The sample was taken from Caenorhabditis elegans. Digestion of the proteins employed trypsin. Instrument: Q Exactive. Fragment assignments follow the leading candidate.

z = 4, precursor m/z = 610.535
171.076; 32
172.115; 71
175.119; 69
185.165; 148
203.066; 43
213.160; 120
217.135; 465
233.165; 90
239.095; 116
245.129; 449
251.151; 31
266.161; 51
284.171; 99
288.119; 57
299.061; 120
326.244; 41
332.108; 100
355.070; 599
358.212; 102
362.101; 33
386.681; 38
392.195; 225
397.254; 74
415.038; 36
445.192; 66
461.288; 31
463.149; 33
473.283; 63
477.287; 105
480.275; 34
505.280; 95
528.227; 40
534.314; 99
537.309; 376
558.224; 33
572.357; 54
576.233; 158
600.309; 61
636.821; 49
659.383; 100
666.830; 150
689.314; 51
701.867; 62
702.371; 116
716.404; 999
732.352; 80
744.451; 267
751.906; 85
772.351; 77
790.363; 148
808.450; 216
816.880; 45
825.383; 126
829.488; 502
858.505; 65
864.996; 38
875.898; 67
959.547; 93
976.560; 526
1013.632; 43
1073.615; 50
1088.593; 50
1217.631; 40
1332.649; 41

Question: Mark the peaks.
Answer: a2 (217.135), b2 (245.129), y2-H2O (266.161), y2 (284.171), TAD internal (288.119), SDE internal (332.108), DMD internal (362.101), y3 (397.254), LSDE internal (445.192), PLHL internal (461.288), y8++ (480.275), y4 (534.314), b5-H2O (558.224), b5 (576.233), y10-H2O++ (600.309), y11++ (666.830), b6 (689.314), y12++ (732.352), y6 (744.451), b7-H2O (772.351), b7 (790.363), y14-NH3++ (816.880), y14++ (825.383), y7 (858.505), y15++ (875.898), y8 (959.547), y9 (1088.593), y10 (1217.631), y11 (1332.649)

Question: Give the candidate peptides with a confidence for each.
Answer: {"MLSDELTADMDEETNPLHLHK": "99%"}

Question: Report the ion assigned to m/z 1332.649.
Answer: At m/z 1332.649: y11, corresponding to the last 11 residues (DEETNPLHLHK), charge 1+.

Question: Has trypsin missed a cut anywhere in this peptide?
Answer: There are none.

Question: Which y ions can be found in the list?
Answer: y2, y3, y4, y6, y7, y8, y9, y10, y11, y12, y14 and y15.